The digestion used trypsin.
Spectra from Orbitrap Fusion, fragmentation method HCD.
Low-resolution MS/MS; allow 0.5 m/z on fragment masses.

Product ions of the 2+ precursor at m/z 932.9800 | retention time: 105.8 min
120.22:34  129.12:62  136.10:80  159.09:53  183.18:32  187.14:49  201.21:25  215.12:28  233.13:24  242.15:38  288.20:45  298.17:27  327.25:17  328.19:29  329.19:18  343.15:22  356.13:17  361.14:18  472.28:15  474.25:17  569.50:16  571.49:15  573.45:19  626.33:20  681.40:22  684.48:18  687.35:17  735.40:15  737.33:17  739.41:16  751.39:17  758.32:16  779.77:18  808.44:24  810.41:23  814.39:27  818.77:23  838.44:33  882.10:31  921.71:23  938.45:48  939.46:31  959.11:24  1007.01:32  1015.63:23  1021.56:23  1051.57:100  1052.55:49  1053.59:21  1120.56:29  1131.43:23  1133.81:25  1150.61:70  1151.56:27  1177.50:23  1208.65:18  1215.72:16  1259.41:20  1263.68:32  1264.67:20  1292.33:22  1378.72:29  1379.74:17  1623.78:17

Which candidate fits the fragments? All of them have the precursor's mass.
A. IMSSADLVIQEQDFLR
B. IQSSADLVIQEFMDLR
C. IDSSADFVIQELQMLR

B. Matching the b and y ions to the spectrum gives 1 for A, 12 for B and 3 for C.

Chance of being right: 99%
Annotation:
| m/z | ion |
|---|---|
| 120.22 | F immonium |
| 242.15 | b2 |
| 288.20 | y2 |
| 329.19 | b3 |
| 681.40 | y5 |
| 687.35 | a7 |
| 810.41 | y6 |
| 814.39 | b8 |
| 938.45 | y7 |
| 939.46 | y7 isotope |
| 1051.57 | y8 |
| 1052.55 | y8 isotope |
| 1150.61 | y9 |
| 1151.56 | y9 isotope |
| 1263.68 | y10 |
| 1264.67 | y10 isotope |
| 1378.72 | y11 |
| 1379.74 | y11 isotope |
| 1623.78 | y14 |